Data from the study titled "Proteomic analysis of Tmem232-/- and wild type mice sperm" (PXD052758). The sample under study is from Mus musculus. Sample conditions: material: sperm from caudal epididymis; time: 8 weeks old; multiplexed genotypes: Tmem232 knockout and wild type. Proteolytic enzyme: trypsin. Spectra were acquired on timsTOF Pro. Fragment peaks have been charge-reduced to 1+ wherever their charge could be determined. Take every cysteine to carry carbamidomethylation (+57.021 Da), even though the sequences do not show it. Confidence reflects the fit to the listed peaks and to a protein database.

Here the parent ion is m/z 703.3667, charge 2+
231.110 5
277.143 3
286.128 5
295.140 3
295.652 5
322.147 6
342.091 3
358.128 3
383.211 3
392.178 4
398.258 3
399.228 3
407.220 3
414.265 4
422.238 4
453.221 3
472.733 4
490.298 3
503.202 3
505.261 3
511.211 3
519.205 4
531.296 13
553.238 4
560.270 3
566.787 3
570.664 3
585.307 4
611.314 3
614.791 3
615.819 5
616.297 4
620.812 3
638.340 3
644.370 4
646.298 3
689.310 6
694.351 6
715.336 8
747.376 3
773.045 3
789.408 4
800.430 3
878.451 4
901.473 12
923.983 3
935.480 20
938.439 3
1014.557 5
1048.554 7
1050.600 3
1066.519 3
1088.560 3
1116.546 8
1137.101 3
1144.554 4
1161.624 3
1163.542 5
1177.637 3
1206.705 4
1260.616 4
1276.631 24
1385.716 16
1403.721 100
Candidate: VEYLEQLPGMVK
Match confidence: 90%
Modifications: none
Molecular formula: C64H104N14O19S
Monoisotopic mass: 1404.7323 Da
Error: -9.6 ppm
Bonds covered: 4 of 11
Protein: Glutathione S-transferase Mu 4 (Gstm4, Q8R5I6)
Organism: Mus musculus
Residues the ladder does not order: V1-Y3, E5-Q6, P8-K12
Matched peaks:
- 531.296: y5
- 901.473: y8
- 1014.557: y9
- 392.178: b3
- 616.297: b5-H2O
- 644.370: y6
- 505.261: b4